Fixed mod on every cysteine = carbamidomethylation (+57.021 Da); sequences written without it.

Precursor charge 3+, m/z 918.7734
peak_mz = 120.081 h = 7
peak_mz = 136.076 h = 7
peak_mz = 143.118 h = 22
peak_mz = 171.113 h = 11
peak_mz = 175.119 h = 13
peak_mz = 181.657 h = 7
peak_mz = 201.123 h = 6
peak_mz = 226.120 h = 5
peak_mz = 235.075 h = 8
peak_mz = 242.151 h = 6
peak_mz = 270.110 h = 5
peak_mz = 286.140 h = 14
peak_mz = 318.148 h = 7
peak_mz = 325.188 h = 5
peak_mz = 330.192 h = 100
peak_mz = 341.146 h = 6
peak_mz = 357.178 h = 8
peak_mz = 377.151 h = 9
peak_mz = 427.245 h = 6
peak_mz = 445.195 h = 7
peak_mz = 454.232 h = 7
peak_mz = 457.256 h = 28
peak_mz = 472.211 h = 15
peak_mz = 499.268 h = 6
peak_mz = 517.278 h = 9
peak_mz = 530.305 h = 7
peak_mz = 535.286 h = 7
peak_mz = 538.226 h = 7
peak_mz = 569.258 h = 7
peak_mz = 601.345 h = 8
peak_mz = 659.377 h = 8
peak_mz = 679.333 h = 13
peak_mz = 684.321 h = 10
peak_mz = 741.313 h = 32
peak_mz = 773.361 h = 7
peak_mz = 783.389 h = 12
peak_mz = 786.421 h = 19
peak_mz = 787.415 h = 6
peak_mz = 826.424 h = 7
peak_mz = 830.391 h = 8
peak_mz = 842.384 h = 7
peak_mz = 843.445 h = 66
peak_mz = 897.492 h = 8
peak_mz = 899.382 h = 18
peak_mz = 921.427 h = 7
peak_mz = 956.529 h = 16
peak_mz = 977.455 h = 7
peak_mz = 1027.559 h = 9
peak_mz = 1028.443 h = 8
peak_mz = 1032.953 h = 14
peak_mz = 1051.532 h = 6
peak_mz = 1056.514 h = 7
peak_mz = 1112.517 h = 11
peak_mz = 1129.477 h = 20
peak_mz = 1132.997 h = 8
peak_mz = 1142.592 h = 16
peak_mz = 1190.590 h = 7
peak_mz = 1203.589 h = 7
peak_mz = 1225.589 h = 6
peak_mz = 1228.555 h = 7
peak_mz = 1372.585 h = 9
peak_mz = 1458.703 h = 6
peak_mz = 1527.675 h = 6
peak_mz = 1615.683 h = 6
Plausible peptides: {"AVDADTAGLVLLAGDGSVTEGTPGDCHR": 0.90}
Formula: C113H184N34O44S; Calculated mass: 2753.2926 Da; Precursor error: +2.1 ppm; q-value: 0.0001; Source protein: Probable acyl-CoA dehydrogenase FadE32 (fadE32, P96845); Location: 130-157; Taxon: Mycobacterium tuberculosis; Neutral mass: 2753.298 Da; Residues whose order the peaks leave open: A1-V2, T6-V10, A13-D15, G16-S17, T19-E20, G21-T22, P23-H27
Labelled peaks: a2 143.12 | b2 171.11 | y1 175.12 | int. AGL 242.15 | int. PGD 270.11 | b3 286.14 | b4 357.18 | b5 472.21 | y6 741.31 | y8 899.38 | y18²⁺ 921.43 | y10 1129.48 | y11 1228.56 | y13 1372.59 | y16 1615.68
Probably mixed in: TDIDPAAVDDVIAGCVDAIGGQAGNIAR (3+, m/z 918.79): b4 445.20 | y5 530.31 | y6 601.35 | b7 684.32 | b8 783.39 | y8 786.42 | y9 843.45 | y10 956.53 | b11 1112.52 | y12 1142.59

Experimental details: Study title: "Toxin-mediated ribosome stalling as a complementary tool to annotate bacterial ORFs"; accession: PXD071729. The biological material was derived from Mycobacterium tuberculosis H37Rv. The peptides come from proteins digested with trypsin. MS/MS acquired on Orbitrap Eclipse.